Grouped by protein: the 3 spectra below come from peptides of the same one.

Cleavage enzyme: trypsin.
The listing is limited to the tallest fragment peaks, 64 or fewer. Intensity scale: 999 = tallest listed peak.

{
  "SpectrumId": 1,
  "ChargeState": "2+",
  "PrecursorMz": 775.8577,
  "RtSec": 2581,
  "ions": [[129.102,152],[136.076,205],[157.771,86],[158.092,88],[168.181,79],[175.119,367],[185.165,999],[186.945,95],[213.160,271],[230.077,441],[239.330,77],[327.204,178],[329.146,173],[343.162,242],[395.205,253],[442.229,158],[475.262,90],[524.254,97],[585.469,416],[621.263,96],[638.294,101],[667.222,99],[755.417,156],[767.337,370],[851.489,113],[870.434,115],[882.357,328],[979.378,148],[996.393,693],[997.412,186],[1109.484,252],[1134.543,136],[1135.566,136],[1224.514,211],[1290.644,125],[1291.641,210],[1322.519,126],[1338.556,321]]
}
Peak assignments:
Imm-Y: 136.076
y1-NH3: 158.092
y1: 175.119
a2: 185.165
b2: 213.160
int. ND: 230.077
b3: 327.204
int. VND: 329.146
int. NDL: 343.162
y3: 395.205
b4: 442.229
y4: 524.254
y5-NH3: 621.263
y5: 638.294
y6: 767.337
y7: 882.357
y8-NH3: 979.378
y8: 996.393
y9: 1109.484
y10: 1224.514
y11: 1338.556
What it could be:
* LVNDLNDENEGYR | firm

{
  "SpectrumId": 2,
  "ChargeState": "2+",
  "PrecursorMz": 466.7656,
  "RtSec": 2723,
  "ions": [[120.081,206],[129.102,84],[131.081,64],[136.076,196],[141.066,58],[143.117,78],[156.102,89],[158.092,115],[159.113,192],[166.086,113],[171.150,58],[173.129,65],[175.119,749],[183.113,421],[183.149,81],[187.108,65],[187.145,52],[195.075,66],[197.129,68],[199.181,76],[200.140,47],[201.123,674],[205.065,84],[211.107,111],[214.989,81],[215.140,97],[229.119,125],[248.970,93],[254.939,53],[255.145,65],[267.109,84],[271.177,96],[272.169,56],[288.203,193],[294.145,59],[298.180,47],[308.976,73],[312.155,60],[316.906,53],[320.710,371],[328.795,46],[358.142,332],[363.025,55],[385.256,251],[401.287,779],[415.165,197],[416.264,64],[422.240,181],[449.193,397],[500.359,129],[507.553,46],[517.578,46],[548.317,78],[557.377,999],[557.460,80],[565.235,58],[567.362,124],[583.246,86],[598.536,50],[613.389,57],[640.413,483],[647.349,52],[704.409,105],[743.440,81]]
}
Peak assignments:
y1-NH3: 158.092
y1: 175.119
a2: 201.123
int. M(ox)G: 205.065
b2-H2O: 211.107
b2: 229.119
y2-NH3: 271.177
y2: 288.203
b3-CH4SO: 312.155
b3-H2O: 358.142
y3: 401.287
b4-H2O: 415.165
y4: 500.359
y5: 557.377
y6-CH4SO: 640.413
y6: 704.409
What it could be:
* EVM(ox)GVLIR | firm

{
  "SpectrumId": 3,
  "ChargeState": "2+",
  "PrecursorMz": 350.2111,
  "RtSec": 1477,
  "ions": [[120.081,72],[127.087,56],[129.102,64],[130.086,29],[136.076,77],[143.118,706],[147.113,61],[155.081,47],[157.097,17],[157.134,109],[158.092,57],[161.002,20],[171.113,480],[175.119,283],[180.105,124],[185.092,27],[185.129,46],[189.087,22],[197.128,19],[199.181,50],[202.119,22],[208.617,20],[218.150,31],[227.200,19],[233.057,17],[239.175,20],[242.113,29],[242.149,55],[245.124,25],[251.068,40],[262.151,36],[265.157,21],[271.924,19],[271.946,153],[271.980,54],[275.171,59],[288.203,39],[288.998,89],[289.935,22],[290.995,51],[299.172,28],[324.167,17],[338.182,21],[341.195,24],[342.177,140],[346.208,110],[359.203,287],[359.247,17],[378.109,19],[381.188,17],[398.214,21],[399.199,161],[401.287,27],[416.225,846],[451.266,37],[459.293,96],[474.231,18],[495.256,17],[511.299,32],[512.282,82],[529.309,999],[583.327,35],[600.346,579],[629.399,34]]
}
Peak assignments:
int. GP-CO: 127.087
a2: 143.118
int. GP: 155.081
int. PS-CO: 157.097
int. AL-CO: 157.134
y1-NH3: 158.092
b2: 171.113
y1: 175.119
int. PS: 185.092
int. AL: 185.129
y4++: 208.617
int. GPS: 242.113
y2-NH3: 245.124
y2: 262.151
y5++: 265.157
y3-H2O: 341.195
y3-NH3: 342.177
y3: 359.203
y4-H2O: 398.214
y4-NH3: 399.199
y4: 416.225
y5-H2O: 511.299
y5-NH3: 512.282
y5: 529.309
y6: 600.346
What it could be:
* VALGPSR | firm
Probably co-isolated: AGIIAGAK (2+, m/z 350.72): y1 147.113, y2 218.150, b3 242.149, y3 275.171, y4 346.208, y5 459.293, y7 629.399

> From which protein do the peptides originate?
Splicing factor 3b (PTSG_03123, F2U4A8, Salpingoeca rosetta).

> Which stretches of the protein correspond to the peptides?
EVMGVLIR (706-713), LVNDLNDENEGYR (791-803), VALGPSR (1177-1183).

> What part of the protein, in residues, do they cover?
28 of 1242 amino acid residues (2%).